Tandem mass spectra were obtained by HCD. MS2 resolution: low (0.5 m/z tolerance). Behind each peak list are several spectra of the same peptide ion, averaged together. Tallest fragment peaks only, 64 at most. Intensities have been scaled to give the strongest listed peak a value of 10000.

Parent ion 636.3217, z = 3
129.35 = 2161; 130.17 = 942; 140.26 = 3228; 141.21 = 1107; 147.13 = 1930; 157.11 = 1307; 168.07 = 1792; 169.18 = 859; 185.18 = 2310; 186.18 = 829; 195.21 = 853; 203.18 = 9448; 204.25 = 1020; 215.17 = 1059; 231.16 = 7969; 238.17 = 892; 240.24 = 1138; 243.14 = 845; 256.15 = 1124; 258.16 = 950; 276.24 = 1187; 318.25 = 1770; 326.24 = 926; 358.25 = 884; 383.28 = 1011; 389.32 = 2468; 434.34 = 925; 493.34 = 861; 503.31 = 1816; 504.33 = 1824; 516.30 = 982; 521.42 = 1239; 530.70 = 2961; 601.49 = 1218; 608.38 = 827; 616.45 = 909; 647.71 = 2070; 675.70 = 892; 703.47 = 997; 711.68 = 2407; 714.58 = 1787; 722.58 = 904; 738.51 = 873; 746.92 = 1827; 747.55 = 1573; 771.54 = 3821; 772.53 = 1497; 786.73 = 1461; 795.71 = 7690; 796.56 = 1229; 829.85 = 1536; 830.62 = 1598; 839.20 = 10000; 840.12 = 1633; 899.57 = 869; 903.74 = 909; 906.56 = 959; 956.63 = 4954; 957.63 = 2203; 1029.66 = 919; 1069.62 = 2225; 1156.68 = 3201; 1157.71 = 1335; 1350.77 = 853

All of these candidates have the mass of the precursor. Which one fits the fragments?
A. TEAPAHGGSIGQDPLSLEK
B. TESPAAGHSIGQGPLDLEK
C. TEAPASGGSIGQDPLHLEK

B.

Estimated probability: 0.99
Fragment annotation: {"147.13": "y1", "195.21": "y3 2+", "203.18": "a2", "231.16": "b2", "276.24": "y2", "318.25": "b3", "389.32": "y3", "504.33": "y4", "530.70": "y16 3+", "647.71": "y12 2+", "711.68": "y14 2+", "714.58": "y6", "746.92": "y15 2+", "771.54": "y7", "772.53": "y7 isotope", "795.71": "y16 2+", "839.20": "y17 2+", "899.57": "y8", "903.74": "y18 2+", "956.63": "y9", "957.63": "y9 isotope", "1069.62": "y10", "1156.68": "y11", "1157.71": "y11 isotope", "1350.77": "y13"}